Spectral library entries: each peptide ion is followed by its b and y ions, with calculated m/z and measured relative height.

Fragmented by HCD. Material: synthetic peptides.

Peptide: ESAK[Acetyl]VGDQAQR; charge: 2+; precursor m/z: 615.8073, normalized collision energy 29
175.1190 5 y1
217.0819 2 b2
303.1775 5 y2
374.2146 6 y3
387.1987 1 y7^2
458.2245 13 b4
472.2514 8 y8^2
502.2732 13 y4
507.7700 4 y9^2
557.2930 4 b5
617.3002 7 y5
674.3217 100 y6
773.3900 60 y7
943.4955 9 y8
1014.5327 4 y9

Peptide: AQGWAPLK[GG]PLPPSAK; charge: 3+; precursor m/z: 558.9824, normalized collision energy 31
147.1128 5 y1
200.1030 21 b2
218.1499 1 y2
250.1474 3 y5^2
257.1244 6 b3
355.2158 11 y7^2
402.2347 6 y4
443.2037 7 b4
476.2847 17 y8^2
483.7614 4 b8^2
499.2875 95 y5
514.2408 14 b5
532.8268 1 y9^2
581.3531 53 y10^2
611.2936 2 b6
612.3715 6 y6
616.8717 18 y11^2
709.4243 100 y7
729.3986 1 b13^2
738.4221 8 y13^2
951.5622 7 y8
966.5156 5 b8
1161.6990 10 y10

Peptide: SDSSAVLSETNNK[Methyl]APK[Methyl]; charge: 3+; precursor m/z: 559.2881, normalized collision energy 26
203.0663 27 b2
258.1812 3 y2
290.0983 6 b3
377.1303 1 b4
400.7349 2 y7^2
448.1674 3 b5
465.2562 3 y8^2
508.7722 23 y9^2
565.3142 53 y10^2
614.8484 59 y11^2
650.3670 52 y12^2
693.8830 40 y13^2
737.3990 100 y14^2
794.9125 11 y15^2
800.4625 2 y7
929.5051 1 y8
1016.5371 3 y9
1129.6212 1 y10

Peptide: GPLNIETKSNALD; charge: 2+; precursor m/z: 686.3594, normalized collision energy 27
155.0815 60 b2
247.1288 43 y2
268.1656 53 b3
382.2085 60 b4
495.2926 53 b5
527.7800 13 b10^2
563.2986 27 b11^2
619.8406 33 b12^2
647.3359 17 y6
748.3835 33 y7
877.4261 100 y8
990.5102 53 y9
1104.5531 47 y10
1125.5898 43 b11
1217.6372 17 y11

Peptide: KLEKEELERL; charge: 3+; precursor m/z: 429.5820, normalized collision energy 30
132.1019 2 y1
242.1863 3 b2
265.6685 4 y4^2
288.2030 13 y2
314.6869 4 b5^2
371.2289 10 b3
379.2082 3 b6^2
417.2456 46 y3
435.7502 1 b7^2
458.7585 44 y7^2
499.3239 5 b4
500.2715 9 b8^2
523.2798 44 y8^2
530.3297 47 y4
579.8219 100 y9^2
659.3723 33 y5
757.4091 1 b6
788.4149 29 y6
916.5098 11 y7
1045.5524 2 y8

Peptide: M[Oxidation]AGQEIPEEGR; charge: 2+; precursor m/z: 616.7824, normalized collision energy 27
175.1190 1 y1
219.0798 22 b2
232.1404 6 y2
276.1013 4 b3
361.1830 4 y3
404.1598 9 b4
490.2256 3 y4
533.2025 14 b5
587.2784 100 y5
646.2865 15 b6
700.3624 22 y6
829.4050 22 y7
957.4636 10 y8
1014.4850 30 y9
1085.5222 6 y10

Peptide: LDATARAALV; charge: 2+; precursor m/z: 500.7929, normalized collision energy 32
118.0863 19 y1
229.1183 62 b2
231.1703 14 y2
300.1554 8 b3
350.1928 3 b7^2
385.7114 4 b8^2
529.3456 10 y5
600.3828 31 y6
628.3413 6 b6
699.3784 8 b7
701.4304 46 y7
770.4155 58 b8
772.4676 100 y8
883.4996 26 b9
887.4945 79 y9

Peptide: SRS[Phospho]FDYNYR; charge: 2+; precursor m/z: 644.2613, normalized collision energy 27
175.1190 22 y1
244.1404 22 b2
338.1823 12 y2
411.1388 22 b3
452.2252 11 y3
600.7453 4 y8^2
615.2885 100 y4
673.2341 66 b5
730.3155 15 y5
836.2975 7 b6
877.3839 32 y6
950.3404 15 b7
1044.3822 17 y7
1113.4037 10 b8

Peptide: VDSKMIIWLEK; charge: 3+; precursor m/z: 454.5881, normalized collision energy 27
147.1128 19 y1
215.1026 15 b2
276.1554 24 y2
288.1630 5 y4^2
344.7050 5 y5^2
389.2395 35 y3
430.2296 5 b4
530.8148 15 y8^2
561.2701 16 b5
574.3308 38 y9^2
575.3188 78 y4
631.8443 100 y10^2
674.3542 41 b6
688.4028 41 y5
787.4382 13 b7
801.4869 26 y6
932.5274 43 y7
1060.6223 2 y8

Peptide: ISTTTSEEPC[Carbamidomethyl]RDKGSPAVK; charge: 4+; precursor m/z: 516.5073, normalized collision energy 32
147.1128 16 y1
201.1234 24 b2
207.6392 1 y4^2
246.1812 5 y2
317.2183 2 y3
343.7134 2 y7^2
405.5485 7 y11^3
414.2711 8 y4
501.3031 2 y5
520.5876 8 y14^3
554.2701 14 y15^3
558.3246 9 y6
559.2928 2 y10^2
587.9527 23 y16^3
607.8192 65 y11^2
621.6353 15 y17^3
639.6388 3 b18^3
650.6459 18 y18^3
672.3405 25 y12^2
686.4196 6 y7
736.8618 27 y13^2
780.3777 82 y14^2
781.8594 4 b14^2
830.9016 100 y15^2
881.4254 56 y16^2
1214.6310 2 y11

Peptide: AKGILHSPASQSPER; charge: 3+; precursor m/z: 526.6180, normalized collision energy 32
175.1190 13 y1
200.1394 21 b2
201.1108 3 y3^2
244.6268 2 y4^2
257.1608 2 b3
304.1616 2 y2
308.6561 1 y5^2
310.6976 21 b6^2
354.2136 12 b7^2
370.2449 2 b4
401.2143 24 y3
402.7400 3 b8^2
436.2170 43 y8^2
438.2585 5 b9^2
479.7331 11 y9^2
481.7745 2 b10^2
483.3289 5 b5
488.2463 37 y4
545.8038 2 b11^2
548.2625 21 y10^2
589.3198 3 b12^2
604.8046 13 y11^2
616.3049 19 y5
620.3879 12 b6
689.8573 100 y13^2
703.3369 44 y6
707.4199 17 b7
753.9048 6 y14^2
774.3741 21 y7
871.4268 75 y8
875.5098 4 b9
958.4589 35 y9
1095.5178 7 y10

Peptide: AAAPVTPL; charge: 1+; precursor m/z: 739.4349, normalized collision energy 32
143.0815 7 b2
214.1186 15 b3
229.1547 100 y2
311.1714 19 b4
330.2024 66 y3
410.2398 17 b5
511.2875 30 b6
526.3235 39 y5
597.3607 9 y6

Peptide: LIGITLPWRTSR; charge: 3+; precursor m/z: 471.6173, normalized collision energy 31
175.1190 2 y1
227.1754 5 b2
284.1969 2 b3
401.7196 2 y6^2
458.2616 1 y7^2
508.7854 8 y8^2
565.3275 3 y9^2
593.8382 100 y10^2
650.3802 11 y11^2
802.4318 2 y6